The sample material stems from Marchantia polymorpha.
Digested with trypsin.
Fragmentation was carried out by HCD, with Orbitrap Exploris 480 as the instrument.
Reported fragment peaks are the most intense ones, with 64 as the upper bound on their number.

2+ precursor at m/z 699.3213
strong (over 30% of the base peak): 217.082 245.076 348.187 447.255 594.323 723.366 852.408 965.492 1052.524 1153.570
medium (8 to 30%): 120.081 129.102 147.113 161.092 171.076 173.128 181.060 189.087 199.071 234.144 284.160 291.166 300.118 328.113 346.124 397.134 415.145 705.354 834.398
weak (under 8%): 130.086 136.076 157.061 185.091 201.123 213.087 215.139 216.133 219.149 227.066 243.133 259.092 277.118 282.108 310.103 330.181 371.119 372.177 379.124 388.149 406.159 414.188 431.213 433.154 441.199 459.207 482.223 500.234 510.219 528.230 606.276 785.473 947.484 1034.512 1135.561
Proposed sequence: DETSLEEFVGGSK, 99%
Precursor error: -5.5 ppm
Share of listed intensity explained: 87%
Bond coverage: 11 of 12
Specificity: one end was not made by the enzyme
What each peak is: 147.113 y1; 234.144 y2; 291.166 y3; 348.187 y4; 447.255 y5; 594.323 y6; 723.366 y7; 852.408 y8; 965.492 y9; 1052.524 y10; 1153.570 y11; 245.076 b2; 346.124 b3; 433.154 b4; 129.102 y1-18; 130.086 y1-17; 216.133 y2-18; 705.354 y7-18; 834.398 y8-18; 947.484 y9-18; 1034.512 y10-18; 1135.561 y11-18; 227.066 b2-18; 328.113 b3-18; 415.145 b4-18; 528.230 b5-18; 217.082 a2; 161.092 internal-TS-28; 171.076 internal-TS-18; 173.128 internal-SL-28; 189.087 internal-TS; 201.123 internal-SL; 215.139 internal-LE-28; 243.133 internal-LE; 259.092 internal-EE; 277.118 internal-EF; 372.177 internal-LEE; 388.149 internal-EEF-18; 406.159 internal-EEF; 431.213 internal-ETSL; 459.207 internal-SLEE; 120.081 imm(F)